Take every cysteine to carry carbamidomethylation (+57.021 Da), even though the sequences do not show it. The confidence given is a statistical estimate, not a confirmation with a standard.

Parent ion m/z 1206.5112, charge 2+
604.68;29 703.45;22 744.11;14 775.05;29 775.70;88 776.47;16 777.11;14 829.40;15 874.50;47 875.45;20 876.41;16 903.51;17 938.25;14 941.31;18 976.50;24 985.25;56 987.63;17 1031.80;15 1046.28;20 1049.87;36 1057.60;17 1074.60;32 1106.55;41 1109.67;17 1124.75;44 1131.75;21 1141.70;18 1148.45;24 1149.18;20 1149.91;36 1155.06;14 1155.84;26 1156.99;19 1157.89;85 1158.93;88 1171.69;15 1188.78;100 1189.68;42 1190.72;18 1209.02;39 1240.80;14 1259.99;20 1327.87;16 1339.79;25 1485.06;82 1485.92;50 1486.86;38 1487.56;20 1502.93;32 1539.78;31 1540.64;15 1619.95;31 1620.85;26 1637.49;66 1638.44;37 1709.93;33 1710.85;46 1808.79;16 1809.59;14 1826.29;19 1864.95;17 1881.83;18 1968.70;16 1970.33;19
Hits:
  NSLESGN(deam)GS(ph)PEANSLVGNDENVK (95%)
Calculated monoisotopic mass: 2411.0126 Da; Precursor mass error: -2.0 ppm; Observed mass: 2411.008 Da; Residues whose order the peaks leave open: S2-L3, G6-N7, G8-S9, P10-E11, G17-N18, D19-K23
Annotated peaks:
604.68;29(y5) 703.45;22(b7) 744.11;14(?) 775.05;29(?) 775.70;88(y7) 776.47;16(?) 777.11;14(?) 829.40;15(b9-H3PO4) 874.50;47(y8) 875.45;20(y8 isotope) 876.41;16(?) 903.51;17(?) 938.25;14(?) 941.31;18(?) 976.50;24(?) 985.25;56(y19++) 987.63;17(y9) 1031.80;15(?) 1046.28;20(?) 1049.87;36(y20++) 1057.60;17(?) 1074.60;32(y10) 1106.55;41(?) 1109.67;17(?) 1124.75;44(?) 1131.75;21(?) 1141.70;18(?) 1148.45;24(?) 1149.18;20(?) 1149.91;36(y22++) 1155.06;14(?) 1155.84;26(?) 1156.99;19(?) 1157.89;85(p-H3PO4++) 1158.93;88(?) 1171.69;15(y11-NH3) 1188.78;100(y11) 1189.68;42(y11 isotope) 1190.72;18(?) 1209.02;39(?) 1240.80;14(b13-H3PO4) 1259.99;20(y12) 1327.87;16(b14-H3PO4) 1339.79;25(?) 1485.06;82(?) 1485.92;50(y14) 1486.86;38(y14 isotope) 1487.56;20(?) 1502.93;32(?) 1539.78;31(b16-H3PO4) 1540.64;15(b16-H3PO4 isotope) 1619.95;31(?) 1620.85;26(?) 1637.49;66(?) 1638.44;37(?) 1709.93;33(y16) 1710.85;46(b18-H3PO4) 1808.79;16(b18) 1809.59;14(?) 1826.29;19(?) 1864.95;17(y18-NH3) 1881.83;18(y18) 1968.70;16(?) 1970.33;19(?)

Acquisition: Material from Arabidopsis thaliana was analysed. Conditions of this sample: strain: Columbia-0; genotype: wild type; time: 10 d growth, 5 min treatment; medium: modified Murashige and Skoog liquid medium with 1% sucrose; extract: soluble fraction, phosphopeptides enriched by TiO2; fraction: SCX fraction 4. For these measurements the instrument was LTQ Orbitrap. Low-resolution MS/MS; allow 0.5 m/z on fragment masses.